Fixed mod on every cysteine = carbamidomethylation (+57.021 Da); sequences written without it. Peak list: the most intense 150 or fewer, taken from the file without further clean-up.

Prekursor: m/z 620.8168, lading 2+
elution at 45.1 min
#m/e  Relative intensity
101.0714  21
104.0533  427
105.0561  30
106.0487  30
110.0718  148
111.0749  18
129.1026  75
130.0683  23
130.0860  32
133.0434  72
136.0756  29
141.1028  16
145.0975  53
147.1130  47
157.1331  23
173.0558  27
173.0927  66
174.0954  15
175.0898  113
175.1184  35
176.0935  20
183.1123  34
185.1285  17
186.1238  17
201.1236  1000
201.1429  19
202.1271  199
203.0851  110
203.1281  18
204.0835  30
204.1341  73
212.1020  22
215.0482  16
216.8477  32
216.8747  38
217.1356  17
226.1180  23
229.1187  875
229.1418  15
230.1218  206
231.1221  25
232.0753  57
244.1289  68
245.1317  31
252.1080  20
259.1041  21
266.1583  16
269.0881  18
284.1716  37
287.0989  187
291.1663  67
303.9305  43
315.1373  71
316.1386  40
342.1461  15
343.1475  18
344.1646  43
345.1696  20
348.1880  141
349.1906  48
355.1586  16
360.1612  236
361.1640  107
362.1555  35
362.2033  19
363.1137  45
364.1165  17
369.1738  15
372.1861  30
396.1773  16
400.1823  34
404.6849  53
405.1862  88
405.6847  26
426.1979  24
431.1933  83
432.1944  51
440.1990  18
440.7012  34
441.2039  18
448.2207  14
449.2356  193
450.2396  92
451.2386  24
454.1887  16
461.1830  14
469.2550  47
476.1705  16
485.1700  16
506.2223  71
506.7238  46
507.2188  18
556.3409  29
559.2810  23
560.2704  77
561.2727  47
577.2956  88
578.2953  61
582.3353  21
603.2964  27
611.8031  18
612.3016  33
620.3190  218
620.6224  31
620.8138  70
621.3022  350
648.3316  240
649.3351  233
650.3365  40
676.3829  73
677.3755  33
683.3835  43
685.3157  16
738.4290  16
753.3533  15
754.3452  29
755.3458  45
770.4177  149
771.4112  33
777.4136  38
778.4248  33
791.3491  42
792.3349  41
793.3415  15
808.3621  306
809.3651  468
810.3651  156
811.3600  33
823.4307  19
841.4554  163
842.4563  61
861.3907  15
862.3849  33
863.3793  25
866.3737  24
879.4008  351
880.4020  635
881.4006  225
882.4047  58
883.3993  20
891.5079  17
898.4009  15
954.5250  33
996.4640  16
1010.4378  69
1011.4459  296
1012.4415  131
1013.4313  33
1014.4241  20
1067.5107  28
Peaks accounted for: 147.1130 [y1+ +K], 284.1716 [y2+ +H], 469.2550 [y4+ +GQ], 582.3353 [y5+ +L], 683.3835 [y6+ +T], 770.4177 [y7+ +S], 841.4554 [y8+ +A], 173.0558 [b2+ +DG], 287.0989 [b3+ +N], 400.1823 [b4+ +L], 129.1026 [y1-H2O+], 130.0860 [y1-NH3+], 451.2386 [y4-H2O+], 269.0881 [b3-H2O+], 454.1887 [b5-NH3+], 259.1041 [a3+], 372.1861 [a4+], 612.3016 [prec-NH3++], 620.8138 [prec++], 101.0714 [Q immonium], 110.0718 [H immonium], 111.0749 [H immonium M+1], 842.4563 [y8+ M+1]
Putative peptide: DGNLASTLGQHK
Conf.: high, 90%
Alternative assignments: none close
Formula: C51H85N17O19; Theoretical neutral mass: 1239.6208 Da; Intensity explained: 11%; Cleavages seen: 9 of 11; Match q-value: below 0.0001; Order taken from the database: D1-G2, G9-Q10

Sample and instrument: organism=Mus musculus. Sample details: genotype: wild type; health: healthy. For digestion, trypsin was used. Spectra were acquired by HCD fragmentation; the instrument was Q Exactive HF-X.